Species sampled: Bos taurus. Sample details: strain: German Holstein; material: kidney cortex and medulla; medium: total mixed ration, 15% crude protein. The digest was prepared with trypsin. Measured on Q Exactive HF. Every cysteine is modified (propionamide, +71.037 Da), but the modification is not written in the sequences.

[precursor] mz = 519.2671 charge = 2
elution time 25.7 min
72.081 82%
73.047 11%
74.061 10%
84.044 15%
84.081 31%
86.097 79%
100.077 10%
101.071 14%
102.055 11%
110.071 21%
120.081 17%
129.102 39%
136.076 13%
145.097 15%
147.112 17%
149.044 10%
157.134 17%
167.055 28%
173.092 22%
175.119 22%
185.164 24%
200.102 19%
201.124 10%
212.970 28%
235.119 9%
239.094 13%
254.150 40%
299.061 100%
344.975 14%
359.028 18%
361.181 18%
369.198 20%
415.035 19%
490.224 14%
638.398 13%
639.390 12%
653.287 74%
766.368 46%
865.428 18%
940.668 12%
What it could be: {"ATVIYEGER": 0.99}
Modified residues: none | Explained intensity: 47% | Bond coverage: 6 of 8 | Protein: Beta-2-glycoprotein 1 (APOH, P17690) | Residues whose order the peaks leave open: A1-T2, G7-E8
Assignments:
72.081 82% [Imm-V]
73.047 11% [unknown]
74.061 10% [Imm-T]
84.044 15% [Imm-E-H2O]
84.081 31% [unknown]
86.097 79% [Imm-L/I]
100.077 10% [unknown]
101.071 14% [unknown]
102.055 11% [Imm-E]
110.071 21% [unknown]
120.081 17% [unknown]
129.102 39% [unknown]
136.076 13% [Imm-Y]
145.097 15% [a2]
147.112 17% [unknown]
149.044 10% [unknown]
157.134 17% [unknown]
167.055 28% [unknown]
173.092 22% [b2]
175.119 22% [y1]
185.164 24% [unknown]
200.102 19% [unknown]
201.124 10% [internal TV]
212.970 28% [unknown]
235.119 9% [unknown]
239.094 13% [unknown]
254.150 40% [b3-H2O]
299.061 100% [unknown]
344.975 14% [unknown]
359.028 18% [unknown]
361.181 18% [y3]
369.198 20% [unknown]
415.035 19% [unknown]
490.224 14% [y4]
638.398 13% [unknown]
639.390 12% [unknown]
653.287 74% [y5]
766.368 46% [y6]
865.428 18% [unknown]
940.668 12% [unknown]